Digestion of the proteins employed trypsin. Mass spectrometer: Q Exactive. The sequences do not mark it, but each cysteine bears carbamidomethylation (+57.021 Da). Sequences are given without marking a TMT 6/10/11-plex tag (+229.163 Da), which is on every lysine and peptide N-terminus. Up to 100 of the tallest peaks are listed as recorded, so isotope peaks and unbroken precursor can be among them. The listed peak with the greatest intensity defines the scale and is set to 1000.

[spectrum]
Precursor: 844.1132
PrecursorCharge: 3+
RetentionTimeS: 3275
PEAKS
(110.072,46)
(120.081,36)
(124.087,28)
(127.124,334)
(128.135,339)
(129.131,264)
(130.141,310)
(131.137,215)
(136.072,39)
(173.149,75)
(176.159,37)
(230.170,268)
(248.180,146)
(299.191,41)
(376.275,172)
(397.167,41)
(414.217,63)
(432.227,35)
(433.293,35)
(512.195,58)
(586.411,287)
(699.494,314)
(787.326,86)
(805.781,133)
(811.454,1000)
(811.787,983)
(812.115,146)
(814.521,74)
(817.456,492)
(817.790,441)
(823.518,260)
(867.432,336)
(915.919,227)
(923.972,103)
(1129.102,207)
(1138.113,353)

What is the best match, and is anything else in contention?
{"S(+79.97)DEEDFVKVEDLPLK": 0.99}

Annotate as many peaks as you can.
120.081: Imm-F
127.124: reporter
128.135: reporter
129.131: reporter
130.141: reporter
131.137: reporter
230.170: intact tag
376.275: y1
397.167: b1
414.217: b2-H3PO4
512.195: b2
586.411: y3
699.494: y4
787.326: b5-H3PO4
811.454: precursor-H3PO4^3
811.787: precursor-H3PO4^3 iso1
812.115: precursor-H3PO4^3 iso2
814.521: y5
823.518: y10^2
867.432: b11-H3PO4^2
923.972: b12-H3PO4^2

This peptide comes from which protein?
Pericentriolar material 1 protein (PCM1, Q15154), residues 1958 to 1972.

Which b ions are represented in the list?
b1 and b2.